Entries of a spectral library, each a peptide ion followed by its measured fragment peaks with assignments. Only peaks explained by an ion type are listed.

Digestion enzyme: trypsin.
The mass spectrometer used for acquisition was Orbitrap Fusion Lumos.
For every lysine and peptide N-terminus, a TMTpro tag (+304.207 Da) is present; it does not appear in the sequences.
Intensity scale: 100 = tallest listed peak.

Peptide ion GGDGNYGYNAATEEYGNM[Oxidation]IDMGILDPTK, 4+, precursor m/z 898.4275
1703.75 3 <b(14)>
1445.66 3 <b(12)>
1344.61 7 <b(11)>
1293.70 3 <y(9)>
1273.58 8 <b(10)>
1202.54 9 <b(9)>
1088.50 15 <b(8)>
1060.50 4 <a(8)>
1047.64 5 <y(7)>
925.43 31 <b(7)>
908.41 5 <b(7)-NH3>
907.42 2 <b(7)-H2O>
877.53 19 <y(5)>
868.41 22 <b(6)>
840.42 5 <a(6)>
764.45 34 <y(4)>
705.35 29 <b(5)>
649.42 100 <y(3)>
631.41 7 <y(3)-H2O>
591.31 4 <b(4)>
552.37 20 <y(2)>
534.36 3 <y(2)-H2O>
534.28 10 <b(3)>
490.20 3 <internal-NM[Oxidation]ID>
451.32 26 <y(1)>
417.18 2 <internal-IDMG>
406.17 3 <internal-GYNA>
382.73 2 <y(4)^2+>
376.15 3 <internal-M[Oxidation]ID>
362.24 3 <b(1)>
360.14 3 <internal-TEE>
335.13 5 <internal-GNY>
325.21 31 <y(3)^2+>
319.11 4 <internal-GNM[Oxidation]>
305.21 3 <tag ion>
304.10 3 <internal-DMG>
278.11 4 <internal-NY>
262.09 2 <internal-NM[Oxidation]>
231.10 2 <internal-TE>
171.11 3 <internal-GI>
136.08 18 <Imm-Y>
Est. probability: 98%

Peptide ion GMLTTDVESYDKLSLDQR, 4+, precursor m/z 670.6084
1022.55 6 <b(7)>
936.49 13 <y(13)^2+>
923.48 65 <b(6)>
879.47 19 <y(12)^2+ isotope>
878.97 15 <y(12)^2+>
829.44 40 <y(11)^2+>
820.44 12 <y(11)-H2O^2+>
808.45 8 <b(5)>
764.92 58 <y(10)^2+>
731.41 11 <y(6)>
721.40 26 <y(9)^2+>
707.41 29 <b(4)>
689.40 25 <b(4)-H2O>
639.87 19 <y(8)^2+>
618.32 30 <y(5)>
606.36 100 <b(3)>
582.36 27 <y(7)^2+>
578.37 12 <a(3)>
531.29 10 <y(4)>
493.28 91 <b(2)>
465.28 10 <a(2)>
418.20 9 <y(3)>
362.24 25 <b(1)>
305.21 11 <tag ion>
303.18 93 <y(2)>
286.15 9 <y(2)-NH3>
217.08 10 <internal-TD>
201.12 5 <internal-LS>
136.08 15 <Imm-Y>
Est. probability: 99%

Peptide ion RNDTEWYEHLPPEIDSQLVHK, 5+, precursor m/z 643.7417
1398.66 16 <b(8)>
1370.66 6 <a(8)>
1106.56 6 <b(6)>
824.90 11 <b(10)^2+>
800.53 5 <y(4)>
783.94 48 <y(11)^2+>
768.36 43 <b(9)^2+>
735.42 29 <y(10)^2+>
699.83 100 <b(8)^2+>
686.89 8 <y(9)^2+>
635.82 11 <b(7)^2+ isotope>
635.32 10 <b(7)^2+>
622.37 18 <y(8)^2+>
588.38 34 <y(2)>
553.78 6 <b(6)^2+>
522.96 43 <y(11)^3+>
512.58 21 <b(9)^3+>
490.61 17 <y(10)^3+>
451.32 31 <y(1)>
345.70 8 <b(3)^2+>
324.16 6 <internal-PPE>
294.69 22 <y(2)^2+>
227.10 5 <internal-PE>
136.08 5 <Imm-Y>
110.07 27 <Imm-H>
Est. probability: 99%

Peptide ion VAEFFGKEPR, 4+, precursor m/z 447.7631
766.44 7 <internal-FGKE>
751.43 17 <b(4)>
733.42 4 <b(4)-H2O>
723.43 5 <a(4)>
657.36 6 <y(8)^2+>
619.37 21 <internal-GKE>
604.36 83 <b(3)>
592.84 26 <y(7)^2+>
576.37 11 <a(3)>
519.31 68 <y(6)^2+>
490.33 6 <internal-GK>
475.32 79 <b(2)>
445.77 83 <y(5)^2+>
417.26 8 <y(4)^2+>
404.28 79 <b(1)>
376.29 25 <a(1)>
305.21 21 <tag ion>
272.17 61 <y(2)>
255.14 8 <y(2)-NH3>
120.08 100 <Imm-F>
Est. probability: 99%

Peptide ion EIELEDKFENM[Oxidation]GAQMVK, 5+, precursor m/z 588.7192
1033.54 5 <b(6)>
937.55 3 <y(6)>
928.50 5 <b(10)^2+>
918.51 3 <b(5)>
871.48 13 <b(9)^2+>
862.47 3 <b(9)-H2O^2+>
824.45 5 <internal-EDKF>
809.48 11 <y(4)>
807.45 8 <b(8)^2+ isotope>
806.96 7 <b(8)^2+>
792.46 8 <y(4)-NH3>
789.47 23 <b(4)>
733.42 34 <b(7)^2+>
724.42 6 <b(7)-H2O^2+>
681.43 23 <y(3)>
676.38 75 <b(3)>
648.39 4 <a(3)>
550.39 49 <y(2)>
547.34 35 <b(2)>
519.35 5 <a(2)>
451.32 100 <y(1)>
434.26 40 <b(1)>
406.26 4 <a(1)>
391.16 3 <internal-FEN>
390.14 4 <internal-NM[Oxidation]GA>
358.16 4 <internal-LED>
319.11 3 <internal-NM[Oxidation]G>
305.21 15 <tag ion>
277.12 4 <internal-FE>
276.10 3 <internal-M[Oxidation]GA>
262.09 5 <internal-NM[Oxidation]>
245.08 3 <internal-ED>
243.13 3 <internal-IE>
215.14 2 <internal-IE-CO>
205.06 2 <internal-M[Oxidation]G>
120.08 9 <Imm-F>
Est. probability: 99%

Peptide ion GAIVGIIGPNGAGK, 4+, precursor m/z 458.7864
815.53 15 <b(6)>
750.44 8 <y(5)>
702.45 49 <b(5)>
645.42 12 <b(4)>
636.40 20 <y(4)>
579.38 12 <y(3)>
546.36 100 <b(3)>
518.36 16 <a(3)>
508.34 90 <y(2)>
451.32 47 <y(1)>
433.27 95 <b(2)>
405.28 18 <a(2)>
362.24 9 <b(1)>
305.21 22 <tag ion>
269.12 15 <internal-GPN>
Est. probability: 99%